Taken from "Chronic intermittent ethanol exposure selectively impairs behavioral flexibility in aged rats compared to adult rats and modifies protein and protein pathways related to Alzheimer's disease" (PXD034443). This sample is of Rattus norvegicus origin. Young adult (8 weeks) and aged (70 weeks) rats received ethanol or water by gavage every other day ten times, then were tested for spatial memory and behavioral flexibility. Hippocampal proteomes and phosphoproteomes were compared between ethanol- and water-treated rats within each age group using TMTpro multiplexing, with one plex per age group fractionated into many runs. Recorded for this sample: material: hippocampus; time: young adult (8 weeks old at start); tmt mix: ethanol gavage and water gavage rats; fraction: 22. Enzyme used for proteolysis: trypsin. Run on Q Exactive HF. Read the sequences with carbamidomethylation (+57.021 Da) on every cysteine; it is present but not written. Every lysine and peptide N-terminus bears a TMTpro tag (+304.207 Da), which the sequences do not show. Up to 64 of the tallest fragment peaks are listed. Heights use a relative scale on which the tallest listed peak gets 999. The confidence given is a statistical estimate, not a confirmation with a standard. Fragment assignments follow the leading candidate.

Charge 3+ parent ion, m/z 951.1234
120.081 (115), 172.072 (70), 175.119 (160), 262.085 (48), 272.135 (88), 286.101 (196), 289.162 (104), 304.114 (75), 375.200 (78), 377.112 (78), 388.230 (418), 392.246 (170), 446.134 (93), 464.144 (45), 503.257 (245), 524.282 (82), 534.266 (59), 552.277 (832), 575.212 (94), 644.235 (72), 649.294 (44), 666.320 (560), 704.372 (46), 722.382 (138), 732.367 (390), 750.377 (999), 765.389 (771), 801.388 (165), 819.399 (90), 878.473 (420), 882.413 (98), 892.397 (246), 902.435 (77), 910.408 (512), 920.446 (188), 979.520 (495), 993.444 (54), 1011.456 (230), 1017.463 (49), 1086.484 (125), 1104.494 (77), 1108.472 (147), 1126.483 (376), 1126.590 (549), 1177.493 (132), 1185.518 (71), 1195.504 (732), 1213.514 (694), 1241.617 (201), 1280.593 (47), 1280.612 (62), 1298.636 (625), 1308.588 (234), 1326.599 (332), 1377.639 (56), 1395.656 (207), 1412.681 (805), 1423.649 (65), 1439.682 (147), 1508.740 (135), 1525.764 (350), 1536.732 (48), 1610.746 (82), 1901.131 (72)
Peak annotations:
ion	m/z
y1	175.119
y2	289.162
y3	388.230
y4	503.257
y5	666.320
y6	765.389
y7	878.473
y8	979.520
y9	1126.590
y10	1241.617
y11	1298.636
y12	1412.681
y13	1525.764
b1	392.246
b2	552.277
b4	750.377
b5	910.408
b6	1011.456
b7	1126.483
b8	1213.514
b9	1326.599
b10	1439.682
b12	1610.746
y2-NH3	272.135
y5-NH3	649.294
y12-NH3	1395.656
y13-NH3	1508.740
b2-H2O	534.266
b4-H2O	732.367
b5-H2O	892.397
b6-H2O	993.444
b7-H2O	1108.472
b8-H2O	1195.504
b9-H2O	1308.588
a2	524.282
a4	722.382
a5	882.413
a8	1185.518
internal NG	172.072
internal TC	262.085
internal TDS	304.114
internal CTD	377.112
internal CTDS	464.144
internal PTCTD	575.212
immonium F	120.081
Peptide call: SCPTCTDSLLNGDFTIVYDVNR
Match confidence: firm
Could also be: none
Chemical formula: C115[13C]7H192N30[15N]2O42S2
Theoretical neutral mass: 2850.3489 Da
Bonds covered: 20 of 21
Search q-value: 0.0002
From protein: Inter-alpha-trypsin inhibitor heavy chain H3 (Itih3, Q63416)
Species: Rattus norvegicus
Residues the ladder does not order: P3-T4